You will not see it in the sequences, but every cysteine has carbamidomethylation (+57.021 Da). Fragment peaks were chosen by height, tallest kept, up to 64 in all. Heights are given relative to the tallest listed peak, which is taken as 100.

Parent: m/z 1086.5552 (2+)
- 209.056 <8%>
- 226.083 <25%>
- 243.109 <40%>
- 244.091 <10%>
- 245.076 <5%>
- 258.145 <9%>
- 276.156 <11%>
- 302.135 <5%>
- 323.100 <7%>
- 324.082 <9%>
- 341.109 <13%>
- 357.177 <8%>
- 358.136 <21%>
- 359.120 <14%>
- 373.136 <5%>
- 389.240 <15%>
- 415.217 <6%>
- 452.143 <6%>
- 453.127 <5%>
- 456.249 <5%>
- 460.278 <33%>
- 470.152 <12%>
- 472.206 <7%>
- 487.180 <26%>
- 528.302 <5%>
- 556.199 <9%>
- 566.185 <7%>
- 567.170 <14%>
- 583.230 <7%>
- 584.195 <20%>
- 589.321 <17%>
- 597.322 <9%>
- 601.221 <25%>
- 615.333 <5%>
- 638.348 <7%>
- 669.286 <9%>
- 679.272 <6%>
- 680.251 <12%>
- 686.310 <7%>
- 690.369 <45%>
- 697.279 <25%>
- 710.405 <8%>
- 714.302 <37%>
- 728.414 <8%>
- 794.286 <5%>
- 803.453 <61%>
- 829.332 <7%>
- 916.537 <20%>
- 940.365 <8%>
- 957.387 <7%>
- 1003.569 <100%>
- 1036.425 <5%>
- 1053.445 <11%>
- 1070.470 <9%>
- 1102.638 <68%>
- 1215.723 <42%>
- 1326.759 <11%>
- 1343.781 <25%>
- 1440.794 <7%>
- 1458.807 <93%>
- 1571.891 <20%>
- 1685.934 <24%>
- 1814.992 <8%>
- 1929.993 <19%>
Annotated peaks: y2 276.156, y3 389.240, y4 460.278, y5 589.321, y6 690.369, y7 803.453, y8 916.537, y9 1003.569, y10 1102.638, y11 1215.723, y12 1343.781, y13 1458.807, y14 1571.891, y15 1685.934, y16 1814.992, y17 1929.993, b2 243.109, b3 358.136, b4 487.180, b5 601.221, b6 714.302, b7 829.332, b8 957.387, b9 1070.470, y2-H2O 258.145, y12-NH3 1326.759, y13-H2O 1440.794, b2-NH3 226.083, b3-NH3 341.109, b4-NH3 470.152, b5-NH3 584.195, b6-NH3 697.279, b8-NH3 940.365, b9-NH3 1053.445, a6 686.310, internal QD 244.091, internal DE 245.076, internal TEA 302.135, internal ENI 357.177, internal DEN 359.120, internal QDE 373.136, internal LTEA 415.217, internal DQLV 456.249, internal DENI 472.206
Peptide candidates:
1) NQDENIDQLVSILTEALEK, probability 99%
Modified residues: none; Formula: C92H154N24O36; Monoisotopic mass: 2171.0958 Da; Precursor error: +0.0 ppm; Cleavages seen: 16 of 18; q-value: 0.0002; Protein: Uncharacterized protein (SMACR_05559, A0A8S8ZTV1); Residues: 81-99; Order not fixed by the main ion series: N1-Q2, E18-K19

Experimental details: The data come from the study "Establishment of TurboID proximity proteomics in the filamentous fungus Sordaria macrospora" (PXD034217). The sample under study is from Sordaria macrospora. The protein sample was treated with trypsin for digestion. Source instrument: Q Exactive HF. Fragments with a clear isotope pattern were recalculated as singly charged ions.